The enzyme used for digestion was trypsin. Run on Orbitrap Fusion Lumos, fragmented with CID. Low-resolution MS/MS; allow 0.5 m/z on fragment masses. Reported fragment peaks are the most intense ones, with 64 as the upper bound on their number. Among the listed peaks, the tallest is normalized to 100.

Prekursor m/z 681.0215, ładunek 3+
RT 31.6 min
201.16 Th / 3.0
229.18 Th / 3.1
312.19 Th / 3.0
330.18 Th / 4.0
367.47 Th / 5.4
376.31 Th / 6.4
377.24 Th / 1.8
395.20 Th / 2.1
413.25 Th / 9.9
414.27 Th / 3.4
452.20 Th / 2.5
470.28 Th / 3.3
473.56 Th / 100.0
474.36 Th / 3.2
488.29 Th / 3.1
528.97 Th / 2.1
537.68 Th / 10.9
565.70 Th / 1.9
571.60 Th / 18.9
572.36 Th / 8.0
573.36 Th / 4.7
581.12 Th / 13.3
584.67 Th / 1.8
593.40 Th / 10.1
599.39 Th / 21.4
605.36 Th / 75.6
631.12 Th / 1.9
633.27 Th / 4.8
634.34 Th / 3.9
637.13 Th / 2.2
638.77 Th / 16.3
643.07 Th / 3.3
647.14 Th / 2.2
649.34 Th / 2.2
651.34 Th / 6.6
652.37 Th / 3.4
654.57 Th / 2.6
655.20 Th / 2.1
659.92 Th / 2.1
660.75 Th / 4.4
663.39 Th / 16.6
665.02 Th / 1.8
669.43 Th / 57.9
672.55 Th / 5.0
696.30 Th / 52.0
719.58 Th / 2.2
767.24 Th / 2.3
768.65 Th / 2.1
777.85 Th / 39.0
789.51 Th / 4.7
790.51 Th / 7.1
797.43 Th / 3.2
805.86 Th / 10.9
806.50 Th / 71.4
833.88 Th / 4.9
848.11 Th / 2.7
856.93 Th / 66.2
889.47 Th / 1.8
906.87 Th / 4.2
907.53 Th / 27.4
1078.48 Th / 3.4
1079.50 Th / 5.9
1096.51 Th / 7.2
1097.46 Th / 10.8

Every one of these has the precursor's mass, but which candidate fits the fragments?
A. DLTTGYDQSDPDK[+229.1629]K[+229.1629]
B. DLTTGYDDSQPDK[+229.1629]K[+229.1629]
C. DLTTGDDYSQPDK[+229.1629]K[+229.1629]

The peptide is DLTTGYDDSQPDK[+229.1629]K[+229.1629] (B).

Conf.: 99%
Annotation:
a(2)+: 201.16
b(2)+: 229.18
b(3)-H2O+: 312.19
b(3)+: 330.18
y(1)+: 376.31
y(1)+ 13C: 377.24
b(4)-H2O+: 413.25
b(4)-H2O+ 13C: 414.27
b(5)-H2O+: 470.28
y(4)++: 473.56
b(5)+: 488.29
y(5)++ or y(10)+++: 537.68
y(11)+++: 571.60
y(6)++: 581.12
y(12)-H2O+++ or y(12)-NH3+++: 599.39
y(12)+++: 605.36
b(6)-H2O+: 633.27
y(7)++: 638.77
b(6)+: 651.34
b(6)+ 13C: 652.37
y(8)++: 696.30
y(9)++: 777.85
y(10)++: 805.86
y(11)++: 856.93
b(10)-H2O+: 1078.48
b(10)+: 1096.51